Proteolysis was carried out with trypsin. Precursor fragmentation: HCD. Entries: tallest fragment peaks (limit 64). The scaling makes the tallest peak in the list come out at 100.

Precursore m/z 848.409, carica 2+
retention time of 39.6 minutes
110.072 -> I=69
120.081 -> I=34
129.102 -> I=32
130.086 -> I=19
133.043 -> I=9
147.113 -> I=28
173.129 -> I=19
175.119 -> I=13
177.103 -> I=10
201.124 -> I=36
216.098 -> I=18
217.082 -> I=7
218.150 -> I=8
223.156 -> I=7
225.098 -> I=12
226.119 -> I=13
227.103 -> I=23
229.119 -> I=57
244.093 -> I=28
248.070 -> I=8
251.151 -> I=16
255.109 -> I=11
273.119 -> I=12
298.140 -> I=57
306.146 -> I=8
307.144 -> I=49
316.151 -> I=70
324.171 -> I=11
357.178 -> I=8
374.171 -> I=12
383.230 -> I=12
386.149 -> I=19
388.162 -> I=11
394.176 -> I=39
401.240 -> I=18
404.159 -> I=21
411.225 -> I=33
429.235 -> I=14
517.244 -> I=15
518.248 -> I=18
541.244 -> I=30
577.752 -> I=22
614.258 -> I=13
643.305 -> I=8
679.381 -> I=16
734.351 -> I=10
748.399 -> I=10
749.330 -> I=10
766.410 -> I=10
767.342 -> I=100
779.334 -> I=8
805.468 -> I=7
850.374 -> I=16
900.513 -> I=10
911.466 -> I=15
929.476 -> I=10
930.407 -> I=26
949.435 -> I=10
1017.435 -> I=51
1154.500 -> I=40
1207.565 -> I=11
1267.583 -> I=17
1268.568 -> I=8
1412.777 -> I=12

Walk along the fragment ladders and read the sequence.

A neutral mass of 1694.803 Da follows from the precursor at m/z 848.409 with charge 2+.

Reading from the C-terminal end, the y series starts at water plus a proton (19.018):
y1 147.113: +128.095 = K
y2 307.144: +160.031 = C(+57.02)
y3 394.176: +87.032 = S
y4 541.244: +147.068 = F
y6 767.342: +226.098 = a gap that could be E + P
y7 930.407: +163.065 = Y
y8 1017.435: +87.028 = S
y9 1154.500: +137.065 = H
y10 1267.583: +113.083 = L/I
Subtracting the last y ion from MH+: 428.23 = a gap of unknown composition

Reading the b ions from the N-terminus, with a proton (1.007) as the start:
b2 229.119: +228.112 = a gap that could be D + L/I, or E + V, or M + P
b3 316.151: +87.032 = S
b4 429.235: +113.084 = L/I
b6 679.381: +250.146 = a gap that could be H + L/I
b7 766.410: +87.029 = S
b8 929.476: +163.066 = Y

Combined: (228.112 Da)SLLHSY(226.098 Da)FSC(+57.02)K. These steps give only the mass of each gap. Read L as L or I.

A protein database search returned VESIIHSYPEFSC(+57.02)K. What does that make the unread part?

228.112 Da is VE, whose residues add up to 228.111.
226.098 Da is PE, whose residues add up to 226.095.
Whole peptide: calculated 1694.797 Da, measured 1694.803.

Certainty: 0.99
Ions assigned: imm(H) (110.072), imm(F) (120.081), y1-H2O (129.102), y1-NH3 (130.086), imm(C(cam)) (133.043), y1 (147.113), a2 (201.124), internal ES (217.082), internal IH-CO (223.156), internal HS (225.098), internal PE (227.103), b2 (229.119), internal SC(+57.02) (248.070), internal IH (251.151), b3-H2O (298.140), y2 (307.144), b3 (316.151), internal PEF (374.171), internal HSY (388.162), y3 (394.176), a4 (401.240), b4-H2O (411.225), b4 (429.235), y4 (541.244), y9++ (577.752), b6 (679.381), y12++ (734.351), b7-H2O (748.399), y6-H2O (749.330), b7 (766.410), y6 (767.342), b8-H2O (911.466), b8 (929.476), y7 (930.407), y8 (1017.435), y9 (1154.500), y10 (1267.583)